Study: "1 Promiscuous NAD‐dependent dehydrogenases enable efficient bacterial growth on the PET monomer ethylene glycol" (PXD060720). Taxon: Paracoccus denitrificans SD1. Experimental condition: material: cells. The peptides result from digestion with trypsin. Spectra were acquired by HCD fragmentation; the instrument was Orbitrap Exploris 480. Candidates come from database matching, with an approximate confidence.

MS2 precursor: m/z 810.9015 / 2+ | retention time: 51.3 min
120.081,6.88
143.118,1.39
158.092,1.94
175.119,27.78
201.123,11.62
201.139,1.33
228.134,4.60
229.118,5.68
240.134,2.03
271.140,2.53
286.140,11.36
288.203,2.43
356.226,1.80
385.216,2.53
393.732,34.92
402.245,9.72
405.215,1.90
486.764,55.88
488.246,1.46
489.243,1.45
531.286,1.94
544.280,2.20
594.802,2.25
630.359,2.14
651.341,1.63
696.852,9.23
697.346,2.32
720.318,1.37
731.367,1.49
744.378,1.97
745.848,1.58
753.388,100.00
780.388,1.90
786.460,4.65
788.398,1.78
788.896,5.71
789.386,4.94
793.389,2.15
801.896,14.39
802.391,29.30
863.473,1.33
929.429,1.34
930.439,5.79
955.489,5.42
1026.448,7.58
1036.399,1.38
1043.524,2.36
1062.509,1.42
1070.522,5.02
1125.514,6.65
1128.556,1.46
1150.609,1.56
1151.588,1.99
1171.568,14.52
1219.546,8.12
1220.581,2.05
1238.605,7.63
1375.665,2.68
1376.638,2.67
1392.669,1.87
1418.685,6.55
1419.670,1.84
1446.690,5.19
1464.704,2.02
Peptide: DLGFTDADRVENIR 99%
Chemical formula: C68H109N21O25 | Theoretical neutral mass: 1619.7903 Da | Precursor mass error: -1.2 ppm | Intensity explained: 75% | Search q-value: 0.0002 | Stretches of unproven order: none
Fragment ions:
120.081  imm. F
158.092  y1-17
175.119  y1
201.123  a2
228.134  NI internal
229.118  b2
286.140  b3
288.203  y2
385.216  y3-17
402.245  y3
486.764  y8^2
531.286  y4
544.280  y9^2
594.802  y10^2
630.359  y5
696.852  y12^2
720.318  b7
744.378  y13-18^2
753.388  y13^2
786.460  y6
801.896  precursor-18^2
802.391  precursor-17^2
955.489  y8-17
1070.522  y9-17
1171.568  y10-17
1219.546  b11
1375.665  y12-17
1392.669  y12
1418.685  a13
1446.690  b13